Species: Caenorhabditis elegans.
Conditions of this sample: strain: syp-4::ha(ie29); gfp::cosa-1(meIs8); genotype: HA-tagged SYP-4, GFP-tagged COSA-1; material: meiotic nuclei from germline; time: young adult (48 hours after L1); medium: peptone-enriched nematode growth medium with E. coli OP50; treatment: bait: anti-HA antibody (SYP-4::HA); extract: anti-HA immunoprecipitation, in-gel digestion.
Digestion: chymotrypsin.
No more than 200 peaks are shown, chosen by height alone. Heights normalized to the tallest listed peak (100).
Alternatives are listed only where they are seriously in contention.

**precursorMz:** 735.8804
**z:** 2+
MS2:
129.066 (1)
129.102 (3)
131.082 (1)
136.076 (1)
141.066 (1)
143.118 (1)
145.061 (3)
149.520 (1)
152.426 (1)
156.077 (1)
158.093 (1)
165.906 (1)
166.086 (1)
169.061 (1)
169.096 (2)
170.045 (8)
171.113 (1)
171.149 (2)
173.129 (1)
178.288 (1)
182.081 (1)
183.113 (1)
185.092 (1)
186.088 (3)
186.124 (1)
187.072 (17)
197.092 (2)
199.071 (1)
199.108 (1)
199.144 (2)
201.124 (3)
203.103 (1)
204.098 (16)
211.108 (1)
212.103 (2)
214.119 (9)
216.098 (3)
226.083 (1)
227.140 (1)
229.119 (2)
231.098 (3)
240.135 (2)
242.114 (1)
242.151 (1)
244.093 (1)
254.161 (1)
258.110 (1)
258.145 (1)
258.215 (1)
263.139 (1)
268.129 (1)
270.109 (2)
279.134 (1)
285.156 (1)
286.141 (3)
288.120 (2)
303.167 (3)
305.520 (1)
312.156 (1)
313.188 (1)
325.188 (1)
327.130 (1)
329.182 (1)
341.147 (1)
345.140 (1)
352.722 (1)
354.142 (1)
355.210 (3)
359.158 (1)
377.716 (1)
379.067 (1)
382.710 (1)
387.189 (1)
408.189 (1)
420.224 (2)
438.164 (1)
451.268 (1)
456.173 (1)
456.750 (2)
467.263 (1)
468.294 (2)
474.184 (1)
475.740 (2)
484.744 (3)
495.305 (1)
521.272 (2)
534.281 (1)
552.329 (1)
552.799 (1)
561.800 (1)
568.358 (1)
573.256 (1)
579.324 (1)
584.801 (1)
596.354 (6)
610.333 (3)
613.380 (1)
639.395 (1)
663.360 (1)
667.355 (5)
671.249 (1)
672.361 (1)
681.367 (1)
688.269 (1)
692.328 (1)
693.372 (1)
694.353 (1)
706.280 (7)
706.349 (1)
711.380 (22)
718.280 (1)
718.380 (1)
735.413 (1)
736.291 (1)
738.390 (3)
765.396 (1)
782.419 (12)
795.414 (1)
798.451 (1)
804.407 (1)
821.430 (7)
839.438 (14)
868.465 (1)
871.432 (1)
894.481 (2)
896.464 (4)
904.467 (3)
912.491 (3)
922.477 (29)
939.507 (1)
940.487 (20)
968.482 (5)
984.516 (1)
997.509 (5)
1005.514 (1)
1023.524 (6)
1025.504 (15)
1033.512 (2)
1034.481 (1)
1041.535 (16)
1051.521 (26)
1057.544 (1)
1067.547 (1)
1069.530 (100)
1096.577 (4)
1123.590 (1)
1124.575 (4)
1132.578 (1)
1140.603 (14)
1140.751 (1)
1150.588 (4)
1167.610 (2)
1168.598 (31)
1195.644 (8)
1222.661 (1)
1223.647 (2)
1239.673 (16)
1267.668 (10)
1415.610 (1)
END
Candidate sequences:
1. TPRIQDAGTEVVNA (confidence 0.99)
Mods: none | Matched intensity: 72% | Bonds covered: 11 of 13 | Protein: Malate dehydrogenase, mitochondrial (mdh-2, O02640) | Location: 231-244 | Protein's organism: Caenorhabditis elegans | Precursor neutral mass: 1469.746 Da | Specificity: one end was not made by the enzyme | Residues the ladder does not order: T1-P2, N13-A14
Ions assigned: y2 +NA = 204.098 | y3 +V = 303.167 | b2 +TP = 199.108 | b3 +R = 355.210 | b4 +I = 468.294 | b5 +Q = 596.354 | b6 +D = 711.380 | b7 +A = 782.419 | b8 +G = 839.438 | b8++ = 420.224 | b9 +T = 940.487 | b10 +E = 1069.530 | b11 +V = 1168.598 | b11++ = 584.801 | b12 +V = 1267.668 | y2-H2O = 186.088 | y2-NH3 = 187.072 | y3-H2O = 285.156 | y3-NH3 = 286.141 | b4-NH3 = 451.268 | b5-NH3 = 579.324 | b6-H2O = 693.372 | b6-NH3 = 694.353 | b7-NH3 = 765.396 | b7-H2O++ = 382.710 | b8-H2O = 821.430 | b9-H2O = 922.477 | b10-H2O = 1051.521 | b11-H2O = 1150.588 | a2 = 171.113 | a5 = 568.358 | a9 = 912.491 | a10 = 1041.535 | a11 = 1140.603 | a12 = 1239.673 | int. AG = 129.066 | int. VV-CO = 171.149 | int. VN-CO = 186.124 | int. VV = 199.144 | int. EV-CO = 201.124 | int. TE-CO = 203.103 | int. EV-H2O = 211.108 | int. VN = 214.119 | int. QD-CO = 216.098 | int. EV = 229.119 | int. TE = 231.098 | int. IQ = 242.151 | int. QD = 244.093 | int. PR = 254.161 | int. GTE-H2O = 270.109 | int. GTE = 288.120 | int. VVN = 313.188 | int. DAGT = 345.140 | int. AGTE = 359.158 | int. GTEV = 387.189 | int. PRIQ = 495.305 | int. PRIQD = 610.333 | int. PRIQDA = 681.367